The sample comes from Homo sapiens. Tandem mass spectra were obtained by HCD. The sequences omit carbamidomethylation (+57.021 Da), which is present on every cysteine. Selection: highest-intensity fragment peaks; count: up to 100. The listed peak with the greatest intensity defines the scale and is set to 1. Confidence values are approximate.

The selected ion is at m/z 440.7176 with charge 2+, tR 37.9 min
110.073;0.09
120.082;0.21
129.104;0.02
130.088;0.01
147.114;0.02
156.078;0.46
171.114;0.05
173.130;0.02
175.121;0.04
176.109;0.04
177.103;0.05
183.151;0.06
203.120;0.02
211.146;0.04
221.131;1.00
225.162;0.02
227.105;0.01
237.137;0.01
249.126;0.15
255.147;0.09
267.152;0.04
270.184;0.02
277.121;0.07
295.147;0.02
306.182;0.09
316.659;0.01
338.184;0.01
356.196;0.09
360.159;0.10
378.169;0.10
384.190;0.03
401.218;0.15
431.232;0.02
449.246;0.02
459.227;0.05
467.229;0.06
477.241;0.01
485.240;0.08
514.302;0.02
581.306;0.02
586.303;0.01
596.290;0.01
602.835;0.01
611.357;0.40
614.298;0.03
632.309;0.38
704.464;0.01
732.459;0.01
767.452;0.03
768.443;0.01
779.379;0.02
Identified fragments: y1+ +H 156.078 | y2+ +V 255.147 | y3+ +T 356.196 | y4+ +E 485.240 | y5+ +F 632.309 | y5++ 316.659 | y6+ +F 779.379 | b2+ +TF 249.126 | y2-H2O+ 237.137 | y3-H2O+ 338.184 | y4-H2O+ 467.229 | y5-H2O+ 614.298 | a2+ 221.131 | int(FF-CO) 267.152 | int(FE) 277.121 | int(FF) 295.147 | int(FET-H2O) 360.159 | int(FET) 378.169 | int(FETV) 477.241 | immonium H 110.073 | immonium F 120.082
Candidate: TFFETVH
Match probability: 99%
Mods: none
Molecular formula: C42H57N9O12
Calculated mass: 879.4127 Da
Mass error: +9.1 ppm
Measured neutral mass: 879.421 Da